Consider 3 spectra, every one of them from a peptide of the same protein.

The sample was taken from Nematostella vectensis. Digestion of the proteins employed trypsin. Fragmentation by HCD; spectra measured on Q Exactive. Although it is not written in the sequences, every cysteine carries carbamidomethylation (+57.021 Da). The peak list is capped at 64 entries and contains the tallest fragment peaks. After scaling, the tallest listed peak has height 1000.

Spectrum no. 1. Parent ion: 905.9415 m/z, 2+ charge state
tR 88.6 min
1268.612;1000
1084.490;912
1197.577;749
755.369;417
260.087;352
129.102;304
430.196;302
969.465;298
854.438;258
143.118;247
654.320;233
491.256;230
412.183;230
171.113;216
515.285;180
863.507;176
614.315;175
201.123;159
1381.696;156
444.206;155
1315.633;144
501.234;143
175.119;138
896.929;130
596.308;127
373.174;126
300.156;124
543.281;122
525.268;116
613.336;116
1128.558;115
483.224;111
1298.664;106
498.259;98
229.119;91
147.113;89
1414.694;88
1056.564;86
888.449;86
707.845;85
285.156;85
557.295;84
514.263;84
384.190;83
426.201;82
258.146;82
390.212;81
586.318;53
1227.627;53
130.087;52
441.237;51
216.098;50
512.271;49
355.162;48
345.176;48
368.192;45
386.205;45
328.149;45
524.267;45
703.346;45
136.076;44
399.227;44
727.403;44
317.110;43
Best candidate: GISGDIAIDDVTYTNTR [98%]
Peak annotations:
1268.612;1000 <y11>
1084.490;912 <y9>
1197.577;749 <y10>
755.369;417 <y6>
260.087;352 <internal-SGD>
129.102;304 <?>
430.196;302 <b5>
969.465;298 <y8>
854.438;258 <y7>
143.118;247 <a2>
654.320;233 <y5>
491.256;230 <y4>
412.183;230 <b5-18>
171.113;216 <b2>
515.285;180 <a6>
863.507;176 <?>
614.315;175 <b7>
201.123;159 <internal-IS>
1381.696;156 <y12>
444.206;155 <?>
1315.633;144 <?>
501.234;143 <?>
175.119;138 <y1>
896.929;130 <?>
596.308;127 <b7-18>
373.174;126 <internal-ISGD>
300.156;124 <internal-DIA>
543.281;122 <b6>
525.268;116 <b6-18>
613.336;116 <?>
1128.558;115 <?>
483.224;111 <?>
1298.664;106 <?>
498.259;98 <?>
229.119;91 <internal-DI>
147.113;89 <?>
1414.694;88 <?>
1056.564;86 <?>
888.449;86 <?>
707.845;85 <?>
285.156;85 <?>
557.295;84 <?>
514.263;84 <?>
384.190;83 <?>
426.201;82 <?>
258.146;82 <b3>
390.212;81 <y3>
586.318;53 <a7>
1227.627;53 <?>
130.087;52 <?>
441.237;51 <?>
216.098;50 <internal-TN>
512.271;49 <?>
355.162;48 <?>
345.176;48 <?>
368.192;45 <?>
386.205;45 <?>
328.149;45 <?>
524.267;45 <?>
703.346;45 <?>
136.076;44 <immonium Y>
399.227;44 <?>
727.403;44 <b8>
317.110;43 <?>

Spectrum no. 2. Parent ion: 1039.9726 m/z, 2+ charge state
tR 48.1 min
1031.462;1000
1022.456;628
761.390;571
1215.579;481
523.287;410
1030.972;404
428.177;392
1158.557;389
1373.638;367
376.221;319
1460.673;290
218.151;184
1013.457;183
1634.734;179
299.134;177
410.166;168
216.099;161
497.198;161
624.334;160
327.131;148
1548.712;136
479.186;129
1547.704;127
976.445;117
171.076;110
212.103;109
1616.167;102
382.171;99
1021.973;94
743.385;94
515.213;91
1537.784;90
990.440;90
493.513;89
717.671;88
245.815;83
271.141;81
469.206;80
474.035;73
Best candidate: QSGATSSSGTGPANDHTFGTAK [99%]
Peak annotations:
1031.462;1000 <parent-17^2>
1022.456;628 <?>
761.390;571 <y7>
1215.579;481 <y12>
523.287;410 <y5>
1030.972;404 <parent-18^2>
428.177;392 <b5-17>
1158.557;389 <y11>
1373.638;367 <y14>
376.221;319 <y4>
1460.673;290 <y15>
218.151;184 <y2>
1013.457;183 <?>
1634.734;179 <y17>
299.134;177 <?>
410.166;168 <?>
216.099;161 <b2>
497.198;161 <?>
624.334;160 <y6>
327.131;148 <b4-17>
1548.712;136 <y16 13C>
479.186;129 <?>
1547.704;127 <y16>
976.445;117 <?>
171.076;110 <?>
212.103;109 <?>
1616.167;102 <?>
382.171;99 <?>
1021.973;94 <?>
743.385;94 <y7-18>
515.213;91 <b6-17>
1537.784;90 <?>
990.440;90 <?>
493.513;89 <?>
717.671;88 <?>
245.815;83 <?>
271.141;81 <?>
469.206;80 <?>
474.035;73 <?>

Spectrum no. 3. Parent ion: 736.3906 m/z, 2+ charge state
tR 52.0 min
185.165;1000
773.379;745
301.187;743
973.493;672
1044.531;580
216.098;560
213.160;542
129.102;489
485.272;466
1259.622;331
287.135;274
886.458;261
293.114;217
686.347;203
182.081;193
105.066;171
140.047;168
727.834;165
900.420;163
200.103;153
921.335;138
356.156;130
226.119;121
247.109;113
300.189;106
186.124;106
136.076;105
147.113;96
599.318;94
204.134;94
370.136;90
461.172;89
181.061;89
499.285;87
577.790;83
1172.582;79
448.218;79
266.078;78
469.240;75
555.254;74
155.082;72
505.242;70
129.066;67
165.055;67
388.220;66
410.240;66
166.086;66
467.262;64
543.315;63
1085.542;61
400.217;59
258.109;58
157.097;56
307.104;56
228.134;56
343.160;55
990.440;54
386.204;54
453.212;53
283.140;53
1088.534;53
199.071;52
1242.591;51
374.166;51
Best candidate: LVSQASISSNPSPGK [99%]
Peak annotations:
185.165;1000 <a2>
773.379;745 <y8>
301.187;743 <y3>
973.493;672 <y10>
1044.531;580 <y11>
216.098;560 <internal-SQ>
213.160;542 <b2>
129.102;489 <y1-18>
485.272;466 <y5>
1259.622;331 <y13>
287.135;274 <internal-SQA>
886.458;261 <y9>
293.114;217 <?>
686.347;203 <y7>
182.081;193 <?>
105.066;171 <?>
140.047;168 <?>
727.834;165 <?>
900.420;163 <?>
200.103;153 <internal-QA>
921.335;138 <?>
356.156;130 <?>
226.119;121 <?>
247.109;113 <?>
300.189;106 <b3>
186.124;106 <y2-18>
136.076;105 <?>
147.113;96 <y1>
599.318;94 <y6>
204.134;94 <y2>
370.136;90 <?>
461.172;89 <?>
181.061;89 <?>
499.285;87 <b5>
577.790;83 <y12-18^2>
1172.582;79 <y12>
448.218;79 <?>
266.078;78 <?>
469.240;75 <?>
555.254;74 <?>
155.082;72 <internal-PG>
505.242;70 <?>
129.066;67 <?>
165.055;67 <?>
388.220;66 <y4>
410.240;66 <b4-18>
166.086;66 <?>
467.262;64 <y5-18>
543.315;63 <?>
1085.542;61 <?>
400.217;59 <internal-QASI>
258.109;58 <?>
157.097;56 <?>
307.104;56 <?>
228.134;56 <?>
343.160;55 <?>
990.440;54 <?>
386.204;54 <internal-VSQA>
453.212;53 <?>
283.140;53 <?>
1088.534;53 <?>
199.071;52 <?>
1242.591;51 <y13-17>
374.166;51 <internal-SQAS>

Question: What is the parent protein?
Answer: Uncharacterized protein (NEMVEDRAFT_v1g198667, A7RL30).